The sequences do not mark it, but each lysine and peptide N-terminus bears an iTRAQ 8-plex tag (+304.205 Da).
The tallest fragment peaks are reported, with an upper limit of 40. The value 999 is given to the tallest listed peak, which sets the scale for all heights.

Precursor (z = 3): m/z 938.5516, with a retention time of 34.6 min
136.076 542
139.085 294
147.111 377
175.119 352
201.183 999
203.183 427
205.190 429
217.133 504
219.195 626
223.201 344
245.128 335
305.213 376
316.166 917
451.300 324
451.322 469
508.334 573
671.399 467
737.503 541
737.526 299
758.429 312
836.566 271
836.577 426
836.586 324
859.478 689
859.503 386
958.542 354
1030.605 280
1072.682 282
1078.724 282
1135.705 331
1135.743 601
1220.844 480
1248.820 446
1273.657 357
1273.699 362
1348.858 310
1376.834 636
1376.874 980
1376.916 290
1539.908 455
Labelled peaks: 136.08 is Y immonium | 217.13 is internal PF-CO | 245.13 is internal PF | 305.21 is tag ion | 316.17 is internal PFA | 451.32 is y1 | 508.33 is y2 | 671.40 is y3 | 737.50 is b1 | 758.43 is y4 | 836.59 is b2 | 859.48 is y5 | 958.54 is y6 | 1078.72 is b4 | 1135.74 is b5 | 1248.82 is b6 | 1273.70 is y9 | 1376.87 is b7 | 1539.91 is b8
Suggested sequence: KVLEGLQYPFAVTSYGK picked at isotope +1
Certainty: secure
Not ruled out: none found
Mods: only the fixed ones
Molecular formula: C111[13C]21H210N29[15N]3O34
Backbone bonds with an ion: 13 of 16

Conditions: The material is from Felis catus. Proteins were cut into peptides with trypsin. MS/MS acquired on TripleTOF 5600.